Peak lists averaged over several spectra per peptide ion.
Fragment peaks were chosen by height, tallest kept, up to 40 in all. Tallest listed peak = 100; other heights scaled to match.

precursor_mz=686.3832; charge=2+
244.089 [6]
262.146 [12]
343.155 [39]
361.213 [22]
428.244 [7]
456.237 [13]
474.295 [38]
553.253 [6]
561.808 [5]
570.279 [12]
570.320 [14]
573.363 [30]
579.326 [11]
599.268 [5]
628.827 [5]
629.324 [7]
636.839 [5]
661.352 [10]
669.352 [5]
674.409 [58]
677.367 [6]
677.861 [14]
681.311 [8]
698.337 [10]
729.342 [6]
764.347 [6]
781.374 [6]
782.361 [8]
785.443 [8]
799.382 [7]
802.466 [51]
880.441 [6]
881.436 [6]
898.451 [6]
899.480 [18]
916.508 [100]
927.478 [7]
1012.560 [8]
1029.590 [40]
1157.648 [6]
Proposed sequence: VDQLNQTVIVSR (confidence 0.99)
Modified residues: none
Matched intensity: 91%
Residues the ladder does not order: S11-R12
Ion assignments: 244.089 [int DQ], 262.146 [y2], 343.155 [b3], 361.213 [y3], 428.244 [a4], 456.237 [b4], 474.295 [y4], 553.253 [b5-NH3], 570.279 [b5], 570.320 [y10-H2O++], 573.363 [y5], 579.326 [y10++], 636.839 [y11++], 674.409 [y6], 677.367 [precursor-H2O++], 677.861 [precursor-NH3++], 681.311 [b6-NH3], 698.337 [b6], 781.374 [b7-H2O], 782.361 [b7-NH3], 785.443 [y7-NH3], 799.382 [b7], 802.466 [y7], 880.441 [b8-H2O], 881.436 [b8-H2O isotope], 898.451 [b8], 899.480 [y8-NH3], 916.508 [y8], 1012.560 [y9-NH3], 1029.590 [y9], 1157.648 [y10]

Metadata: Species of origin: Zea mays. Fragmentation technique: CID.